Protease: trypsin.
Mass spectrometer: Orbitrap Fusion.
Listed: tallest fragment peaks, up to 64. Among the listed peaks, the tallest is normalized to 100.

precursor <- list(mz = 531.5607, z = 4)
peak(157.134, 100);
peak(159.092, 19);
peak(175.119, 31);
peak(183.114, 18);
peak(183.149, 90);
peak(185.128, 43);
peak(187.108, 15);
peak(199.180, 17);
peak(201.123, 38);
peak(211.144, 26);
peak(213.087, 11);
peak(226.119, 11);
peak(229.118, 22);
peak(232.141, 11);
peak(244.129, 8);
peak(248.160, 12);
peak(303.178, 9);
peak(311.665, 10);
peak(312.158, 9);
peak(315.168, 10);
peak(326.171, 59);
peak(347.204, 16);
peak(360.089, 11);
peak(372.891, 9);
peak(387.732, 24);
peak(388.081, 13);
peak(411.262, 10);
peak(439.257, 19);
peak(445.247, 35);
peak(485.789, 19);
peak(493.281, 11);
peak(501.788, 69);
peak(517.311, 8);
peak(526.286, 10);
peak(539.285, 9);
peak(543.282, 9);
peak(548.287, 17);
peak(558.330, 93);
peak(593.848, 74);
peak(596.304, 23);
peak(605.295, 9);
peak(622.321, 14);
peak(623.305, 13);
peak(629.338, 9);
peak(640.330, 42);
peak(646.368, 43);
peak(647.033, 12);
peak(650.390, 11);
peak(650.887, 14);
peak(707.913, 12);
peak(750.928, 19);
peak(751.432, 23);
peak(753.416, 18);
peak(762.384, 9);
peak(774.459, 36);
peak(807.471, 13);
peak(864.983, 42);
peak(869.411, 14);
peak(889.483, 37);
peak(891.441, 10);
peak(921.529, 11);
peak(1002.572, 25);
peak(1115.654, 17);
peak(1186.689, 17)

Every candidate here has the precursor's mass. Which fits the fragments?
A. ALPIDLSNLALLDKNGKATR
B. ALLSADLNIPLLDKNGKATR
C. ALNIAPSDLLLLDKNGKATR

Best fit: A

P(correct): 99%
Annotated peaks: a2 = 157.13, y1 = 175.12, internal LS-H2O = 183.11, internal LP-CO = 183.15, b2 = 185.13, internal LS = 201.12, internal LP = 211.14, internal ID = 229.12, internal DK = 244.13, internal LSN = 315.17, internal PID = 326.17, y3 = 347.20, y7^2+ = 387.73, internal LPID = 439.26, y8^2+ = 445.25, y9^2+ = 501.79, internal PIDLS = 526.29, y10^2+ = 558.33, y11^2+ = 593.85, y6-NH3 = 629.34, internal PIDLSN = 640.33, y6 = 646.37, y18^3+ = 647.03, y12^2+ = 650.39, y12^2+ 13C = 650.89, y14^2+ = 750.93, y14^2+ 13C = 751.43, y7 = 774.46, y15^2+ = 807.47, y16^2+ = 864.98, y8 = 889.48, y17^2+ = 921.53, y9 = 1002.57, y10 = 1115.65, y11 = 1186.69